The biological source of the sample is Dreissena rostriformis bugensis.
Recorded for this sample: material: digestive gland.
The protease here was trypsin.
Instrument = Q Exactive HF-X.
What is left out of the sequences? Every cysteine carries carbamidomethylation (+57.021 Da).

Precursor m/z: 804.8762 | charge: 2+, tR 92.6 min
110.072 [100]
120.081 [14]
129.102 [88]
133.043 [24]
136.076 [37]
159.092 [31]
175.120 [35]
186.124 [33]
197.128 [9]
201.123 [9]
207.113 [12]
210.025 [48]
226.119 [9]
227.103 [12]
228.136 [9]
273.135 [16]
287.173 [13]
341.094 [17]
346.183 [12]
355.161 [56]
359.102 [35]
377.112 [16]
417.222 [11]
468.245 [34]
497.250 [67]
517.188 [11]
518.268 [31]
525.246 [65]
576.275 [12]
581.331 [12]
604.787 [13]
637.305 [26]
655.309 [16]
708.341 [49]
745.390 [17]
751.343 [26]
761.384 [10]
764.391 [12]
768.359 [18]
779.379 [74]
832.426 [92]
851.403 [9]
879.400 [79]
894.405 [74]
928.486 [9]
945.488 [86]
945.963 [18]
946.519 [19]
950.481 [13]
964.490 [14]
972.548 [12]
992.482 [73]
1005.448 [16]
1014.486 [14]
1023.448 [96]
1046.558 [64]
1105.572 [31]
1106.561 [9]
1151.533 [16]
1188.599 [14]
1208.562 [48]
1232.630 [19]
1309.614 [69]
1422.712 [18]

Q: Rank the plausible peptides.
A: ESCWTISNITAGNR
Chance of being right: 99%

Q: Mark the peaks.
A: 175.120: y1+ | 346.183: y3+ | 417.222: y4+ | 518.268: y5+ | 745.390: y7+ | 832.426: y8+ | 1046.558: y10+ | 1232.630: y11+ | 377.112: b3+ | 928.486: y9-NH3+ | 359.102: b3-H2O+ | 133.043: Imm-C(cam) | 159.092: Imm-W

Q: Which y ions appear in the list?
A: y1, y3, y4, y5, y7, y8, y10 and y11.

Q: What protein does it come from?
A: Importin subunit alpha (DPMN_044997, A0A9D4D6W7, Dreissena polymorpha), residues 353 to 366.

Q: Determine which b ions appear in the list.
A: b3.

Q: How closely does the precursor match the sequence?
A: Computed m/z 804.8754, giving +1.0 ppm error.